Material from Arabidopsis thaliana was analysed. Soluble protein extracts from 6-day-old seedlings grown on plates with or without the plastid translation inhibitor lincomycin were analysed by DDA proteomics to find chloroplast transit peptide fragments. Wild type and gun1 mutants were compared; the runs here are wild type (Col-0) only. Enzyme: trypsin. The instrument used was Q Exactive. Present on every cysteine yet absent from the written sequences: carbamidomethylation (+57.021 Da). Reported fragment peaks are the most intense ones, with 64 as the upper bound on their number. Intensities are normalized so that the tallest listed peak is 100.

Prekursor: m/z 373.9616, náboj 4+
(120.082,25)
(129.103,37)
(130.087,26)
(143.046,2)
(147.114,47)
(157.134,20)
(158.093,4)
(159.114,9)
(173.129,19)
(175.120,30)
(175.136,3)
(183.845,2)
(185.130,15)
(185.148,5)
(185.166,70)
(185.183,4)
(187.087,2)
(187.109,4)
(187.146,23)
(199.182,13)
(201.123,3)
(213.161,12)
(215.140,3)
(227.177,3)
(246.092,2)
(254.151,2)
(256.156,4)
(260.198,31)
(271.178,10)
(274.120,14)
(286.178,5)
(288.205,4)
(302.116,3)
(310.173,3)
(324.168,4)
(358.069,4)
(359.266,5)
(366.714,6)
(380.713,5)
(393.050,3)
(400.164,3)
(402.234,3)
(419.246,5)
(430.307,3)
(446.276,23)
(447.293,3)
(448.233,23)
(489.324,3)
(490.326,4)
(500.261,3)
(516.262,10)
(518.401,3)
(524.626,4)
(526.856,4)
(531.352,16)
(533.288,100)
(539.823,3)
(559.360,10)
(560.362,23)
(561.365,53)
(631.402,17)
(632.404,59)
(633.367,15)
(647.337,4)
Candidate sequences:
1. KYHAFLASESVIK: 99%
Mods: none
Chemical formula: C70H109N17O19
Calculated mass: 1491.8086 Da
Mass error: +5.8 ppm
Matched intensity: 22%
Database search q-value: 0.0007
Organism: Arabidopsis thaliana
Order taken from the database: K1-A4, A7-S10
What each peak is: 120.082 Imm-F | 129.103 y(1)-H2O | 130.087 y(1)-NH3 | 147.114 y(1) | 215.140 y(4)-NH3++ | 260.198 y(2) | 324.168 b(5)++ | 359.266 y(3) | 380.713 b(6)++ | 500.261 b(4) | 647.337 b(5)